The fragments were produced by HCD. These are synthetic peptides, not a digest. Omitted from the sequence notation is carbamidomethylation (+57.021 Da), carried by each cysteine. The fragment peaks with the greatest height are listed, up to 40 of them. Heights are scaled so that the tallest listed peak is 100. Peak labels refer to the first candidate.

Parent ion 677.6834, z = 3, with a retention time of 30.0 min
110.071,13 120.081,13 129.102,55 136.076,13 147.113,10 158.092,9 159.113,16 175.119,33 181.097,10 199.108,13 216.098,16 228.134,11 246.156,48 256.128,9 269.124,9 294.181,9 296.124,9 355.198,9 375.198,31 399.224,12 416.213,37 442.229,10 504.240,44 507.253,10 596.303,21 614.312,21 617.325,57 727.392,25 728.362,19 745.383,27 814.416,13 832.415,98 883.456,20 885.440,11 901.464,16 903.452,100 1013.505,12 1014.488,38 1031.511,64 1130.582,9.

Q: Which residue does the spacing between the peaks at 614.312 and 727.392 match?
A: Difference 113.080, in line with leucine or isoleucine (L/I) (residue mass 113.084).

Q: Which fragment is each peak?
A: 175.119 (y1 +R), 246.156 (y2 +A), 375.198 (y3 +E), 504.240 (y4 +E), 617.325 (y5 +L), 745.383 (y6 +Q), 832.415 (y7 +S), 903.452 (y8 +A), 1031.511 (y9 +Q), 1130.582 (y10 +V), 416.213 (b4), 614.312 (b6 +PT), 727.392 (b7 +L), 901.464 (b9 +SS), 158.092 (y1-NH3), 728.362 (y6-NH3), 885.440 (y8-H2O), 1013.505 (y9-H2O), 1014.488 (y9-NH3), 507.253 (y9-H2O^2), 596.303 (b6-H2O), 355.198 (b7-H2O^2), 883.456 (b9-H2O), 442.229 (b9-H2O^2), 181.097 (int PT-H2O), 199.108 (int PT), 216.098 (int SQ), 228.134 (int VQ), 399.224 (int PTLS)

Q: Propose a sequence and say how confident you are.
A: ATKDPTLSSVQASQLEEAR
How sure: 99%
Alternative assignments: none

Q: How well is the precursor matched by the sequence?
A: We calculate m/z 677.6833, so the error is +0.2 ppm.

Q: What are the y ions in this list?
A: y1, y2, y3, y4, y5, y6, y7, y8, y9 and y10.

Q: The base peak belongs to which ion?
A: You are looking at y8 at m/z 903.452, which corresponds to the last 8 residues (ASQLEEAR), charge 1+.